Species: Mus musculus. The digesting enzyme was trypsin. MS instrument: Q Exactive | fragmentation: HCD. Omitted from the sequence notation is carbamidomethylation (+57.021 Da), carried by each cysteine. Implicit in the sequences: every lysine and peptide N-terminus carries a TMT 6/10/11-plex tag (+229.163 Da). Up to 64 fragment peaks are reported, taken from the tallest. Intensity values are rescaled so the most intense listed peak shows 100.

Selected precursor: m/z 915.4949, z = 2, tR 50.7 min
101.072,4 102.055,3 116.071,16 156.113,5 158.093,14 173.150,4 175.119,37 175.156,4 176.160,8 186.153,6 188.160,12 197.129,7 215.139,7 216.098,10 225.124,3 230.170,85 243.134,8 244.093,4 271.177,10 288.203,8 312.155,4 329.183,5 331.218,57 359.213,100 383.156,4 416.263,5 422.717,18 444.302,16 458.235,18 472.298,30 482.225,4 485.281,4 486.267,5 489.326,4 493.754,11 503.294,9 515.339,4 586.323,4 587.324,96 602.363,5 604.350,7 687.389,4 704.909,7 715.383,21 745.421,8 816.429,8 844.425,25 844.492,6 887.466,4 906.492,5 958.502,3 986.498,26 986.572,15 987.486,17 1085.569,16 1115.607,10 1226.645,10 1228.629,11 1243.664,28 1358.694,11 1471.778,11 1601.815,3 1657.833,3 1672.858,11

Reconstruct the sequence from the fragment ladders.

Precursor m/z 915.4949, charge 2+, neutral mass 1828.975 Da.

y series read C-terminus first; origin at water plus a proton (19.018):
y1 175.119: +156.101 = R
y2 288.203: +113.084 = L/I
y3 416.263: +128.060 = Q
y4 503.294: +87.031 = S
y5 602.363: +99.069 = V
y6 745.421: +143.058 = E(+14.02)
y7 844.492: +99.071 = V
y9 986.572: +142.080 = a mass that would fit A + A
y10 1115.607: +129.035 = E
y11 1243.664: +128.057 = Q
y12 1358.694: +115.030 = D
y13 1471.778: +113.084 = L/I
Last y -> MH+ (whole peptide): 358.20 = E with the terminal +229.16

b ions in order from the N-terminus, measured from a proton (1.007):
b1 359.213: +358.206 = E with the terminal +229.16
b2 472.298: +113.085 = L/I
b3 587.324: +115.026 = D
b4 715.383: +128.059 = Q
b5 844.425: +129.042 = E
b7 986.498: +142.073 = a mass that would fit A + A
b8 1085.569: +99.071 = V
b9 1228.629: +143.060 = E(+14.02)

These singly charged ions give only part of the sequence: ELDQE{142.073}VE[+14.0157]VSQLR. Each L may be isoleucine.

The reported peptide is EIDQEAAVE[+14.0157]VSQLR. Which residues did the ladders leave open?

Gap 142.073 -> AA (142.074)
Total: 1828.973 Da calculated, 1828.975 Da from the precursor.

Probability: 90%
Annotated peaks: imm Q = 101.07, imm E = 102.06, y1-NH3 = 158.09, y1 = 175.12, internal-VE[+14.0157]-CO = 215.14, internal-SQ = 216.10, internal-VE[+14.0157]-H2O = 225.12, cleaved tag = 230.17, internal-VE[+14.0157] = 243.13, internal-DQ = 244.09, y2-NH3 = 271.18, y2 = 288.20, internal-SQL = 329.18, a1 = 331.22, b1 = 359.21, y3 = 416.26, a2 = 444.30, b2 = 472.30, y4-H2O = 485.28, y4-NH3 = 486.27, y4 = 503.29, b3 = 587.32, y5 = 602.36, a4 = 687.39, b4 = 715.38, y6 = 745.42, a5 = 816.43, b5 = 844.43, y7 = 844.49, precursor-H2O++ = 906.49, a7 = 958.50, b7 = 986.50, y9 = 986.57, b8 = 1085.57, y10 = 1115.61, y11-NH3 = 1226.65, b9 = 1228.63, y11 = 1243.66, y12 = 1358.69, y13 = 1471.78